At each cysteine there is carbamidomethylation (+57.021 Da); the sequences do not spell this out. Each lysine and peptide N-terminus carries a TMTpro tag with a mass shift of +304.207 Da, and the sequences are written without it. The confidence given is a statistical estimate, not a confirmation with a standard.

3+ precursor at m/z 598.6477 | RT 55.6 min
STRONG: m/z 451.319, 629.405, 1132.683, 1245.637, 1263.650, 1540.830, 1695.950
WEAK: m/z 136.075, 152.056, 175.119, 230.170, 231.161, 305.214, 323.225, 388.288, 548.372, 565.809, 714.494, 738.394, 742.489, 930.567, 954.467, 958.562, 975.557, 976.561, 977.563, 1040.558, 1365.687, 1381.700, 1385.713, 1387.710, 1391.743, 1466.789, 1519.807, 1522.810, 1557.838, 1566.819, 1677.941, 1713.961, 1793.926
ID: RVS(+79.97)ISEGDDK (fairly confident, 95%) or RVSIS(+79.97)EGDDK (doubtful, 5%)
The site of the modification is ambiguous.
Modifications: phosphorylation on S3; Formula: C60[13C]14H127N16[15N]4O28P; Calculated mass: 1792.9217 Da; Precursor error: -0.3 ppm; Intensity explained: 25%; Cleavages seen: 4 of 9; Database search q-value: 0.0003; Species: Mus musculus; Observed mass: 1792.921 Da; Residues whose order the peaks leave open: V2-I4, S5-E6, G7-D9
Fragment ions (top candidate):
- 629.405: b3-H3PO4
- 451.319: y1
- 1245.637: b9-H3PO4
- 305.214: tag ion
- 738.394: y4
- 1793.926: parent
- 954.467: y6
- 742.489: b4-H3PO4
- 958.562: b6-H3PO4
- 565.809: b8-H3PO4(2+)
- 231.161: b1(2+)

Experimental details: Sample from Mus musculus. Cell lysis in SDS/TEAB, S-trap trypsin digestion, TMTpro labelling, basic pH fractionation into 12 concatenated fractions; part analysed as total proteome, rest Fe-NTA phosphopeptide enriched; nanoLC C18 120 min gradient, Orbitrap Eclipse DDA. Sample details: material: chondrocytes; extract: phosphopeptide enriched (Fe-NTA); fraction: 04. The protease used was trypsin.